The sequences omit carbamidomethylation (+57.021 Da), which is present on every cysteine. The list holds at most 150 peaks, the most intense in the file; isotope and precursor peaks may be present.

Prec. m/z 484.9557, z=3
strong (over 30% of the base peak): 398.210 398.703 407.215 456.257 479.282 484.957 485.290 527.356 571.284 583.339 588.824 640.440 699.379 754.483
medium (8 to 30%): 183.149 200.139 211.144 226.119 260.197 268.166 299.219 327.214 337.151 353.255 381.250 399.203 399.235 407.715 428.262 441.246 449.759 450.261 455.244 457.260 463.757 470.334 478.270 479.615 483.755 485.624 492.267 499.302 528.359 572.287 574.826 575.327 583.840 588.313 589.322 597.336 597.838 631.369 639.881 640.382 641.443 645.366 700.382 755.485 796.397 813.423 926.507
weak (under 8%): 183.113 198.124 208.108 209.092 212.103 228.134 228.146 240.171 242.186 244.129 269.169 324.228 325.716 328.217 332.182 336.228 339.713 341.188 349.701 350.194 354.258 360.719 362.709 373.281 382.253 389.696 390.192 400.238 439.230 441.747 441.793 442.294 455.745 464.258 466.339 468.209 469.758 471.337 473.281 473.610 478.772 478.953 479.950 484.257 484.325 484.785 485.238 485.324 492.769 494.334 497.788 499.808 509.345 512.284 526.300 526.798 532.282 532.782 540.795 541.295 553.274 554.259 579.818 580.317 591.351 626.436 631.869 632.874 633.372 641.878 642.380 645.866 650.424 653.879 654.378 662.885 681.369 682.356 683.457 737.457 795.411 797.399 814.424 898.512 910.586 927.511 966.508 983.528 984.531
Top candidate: RAVEDKNIGPLIK 99%
Formula: C64H113N19O19 | Theoretical neutral mass: 1451.8460 Da | Error: -0.5 ppm | Intensity explained: 76% | Bond coverage: 11 of 12 | Source protein: NADH-ubiquinone oxidoreductase 78 kDa subunit, mitochondrial (CTHT_0005960, G0RYA1) | Protein positions: 170-182 | Organism: Chaetomium thermophilum
Fragment matches:
y2+	260.197
y3+	373.281
y4+	470.334
y5+	527.356
y6+	640.440
y7+	754.483
y8++	441.793
y9++	499.302
b2+	228.146
b3+	327.214
b4+	456.257
b5+	571.284
b6+	699.379
b6++	350.194
b7+	813.423
b7++	407.215
b8+	926.507
b8++	463.757
b9+	983.528
b9++	492.267
b10++	540.795
b11++	597.336
b12++	653.879
y2-H2O+	242.186
y7-NH3+	737.457
y12-H2O++	639.881
b4-NH3+	439.230
b5-H2O+	553.274
b5-NH3+	554.259
b6-H2O+	681.369
b6-NH3+	682.356
b6-H2O++	341.188
b7-H2O+	795.411
b7-NH3+	796.397
b7-H2O++	398.210
b7-NH3++	398.703
b8-NH3++	455.244
b9-NH3+	966.508
b10-NH3++	532.282
b11-NH3++	588.824
b12-NH3++	645.366
a3+	299.219
a4+	428.262
a8+	898.512
prec-H2O+++	478.953
prec-NH3+++	479.282
prec+++	484.957
internal PL-CO	183.149
internal NI-CO	200.139
internal PL	211.144
internal NI	228.134
internal DK	244.129
internal IGP	268.166
internal PLI	324.228
internal IGPL	381.250
internal IGP isotope	269.169
b3+ isotope	328.217
internal IGPL isotope	382.253
b7-NH3++ isotope	399.203
b7++ isotope	407.715
y8++ isotope	442.294
b8-NH3++ isotope	455.745
b4+ isotope	457.260
b8++ isotope	464.258
y4+ isotope	471.337
prec-NH3+++ isotope	479.615
prec-NH3+++ 2nd isotope	479.950
prec+++ isotope	485.290
prec+++ 2nd isotope	485.624
b9++ isotope	492.769
y9++ isotope	499.808
y5+ isotope	528.359
b10-NH3++ isotope	532.782
b10++ isotope	541.295
b5+ isotope	572.287
b11-NH3++ isotope	589.322
b11++ isotope	597.838
y12-H2O++ isotope	640.382
y6+ isotope	641.443
b12-NH3++ isotope	645.866
b12++ isotope	654.378
b6+ isotope	700.382
y7+ isotope	755.485
b7-NH3+ isotope	797.399
b7+ isotope	814.424
b8+ isotope	927.511
b9+ isotope	984.531

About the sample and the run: The origin of the sample is Thermochaetoides thermophila. Conditions of this sample: material: purified mitochondrial complex I. Proteolysis was carried out with trypsin. The spectra come from Orbitrap Fusion Lumos, and fragmentation was by HCD.